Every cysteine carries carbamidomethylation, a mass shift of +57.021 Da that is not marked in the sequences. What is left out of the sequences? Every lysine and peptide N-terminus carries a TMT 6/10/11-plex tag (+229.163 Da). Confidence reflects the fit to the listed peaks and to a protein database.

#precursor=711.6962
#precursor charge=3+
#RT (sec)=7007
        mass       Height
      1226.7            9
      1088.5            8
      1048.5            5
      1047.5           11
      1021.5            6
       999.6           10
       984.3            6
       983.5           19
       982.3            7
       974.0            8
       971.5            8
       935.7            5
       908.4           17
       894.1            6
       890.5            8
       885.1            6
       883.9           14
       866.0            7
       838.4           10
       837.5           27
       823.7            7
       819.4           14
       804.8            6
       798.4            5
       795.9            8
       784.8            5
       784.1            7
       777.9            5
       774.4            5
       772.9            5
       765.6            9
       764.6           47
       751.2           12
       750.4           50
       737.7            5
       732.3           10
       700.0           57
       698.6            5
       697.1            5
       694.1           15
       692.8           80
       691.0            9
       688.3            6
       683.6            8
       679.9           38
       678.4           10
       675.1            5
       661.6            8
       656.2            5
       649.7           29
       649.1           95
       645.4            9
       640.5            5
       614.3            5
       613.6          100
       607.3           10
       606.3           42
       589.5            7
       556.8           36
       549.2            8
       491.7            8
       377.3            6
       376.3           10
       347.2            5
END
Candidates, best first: {"AWNPVSDLLASGSGDSTAR": "99%"}
Mods: only the fixed ones
Monoisotopic mass: 2132.0701 Da
Explained intensity: 59%
Backbone bonds with an ion: 9 of 18
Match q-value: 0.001
Neutral mass: 2132.067 Da
Residues the ladder does not order: A1-P4, V5-D7, G12-S13, D15-S16, T17-R19
Peak identities: 549.2 y5 | 606.3 y6 | 750.4 y8 | 837.5 y9 | 908.4 y10 | 1021.5 y11 | 698.6 b4 | 999.6 b7 | 556.8 b8 2+ | 613.6 b9 2+ | 649.1 b10 2+ | 692.8 b11 2+ | 764.6 b13 2+ | 894.1 b16 2+ | 732.3 y8-H2O | 819.4 y9-H2O | 683.6 b11-H2O 2+ | 784.1 b14-H2O 2+ | 607.3 y6 13C | 751.2 y8 13C | 838.4 y9 13C

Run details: Source species: Homo sapiens. Sample conditions: fraction: 18. The protease here was trypsin. Measured on Orbitrap Fusion Lumos (CID). The fragment scans are low resolution (about ±0.5 m/z).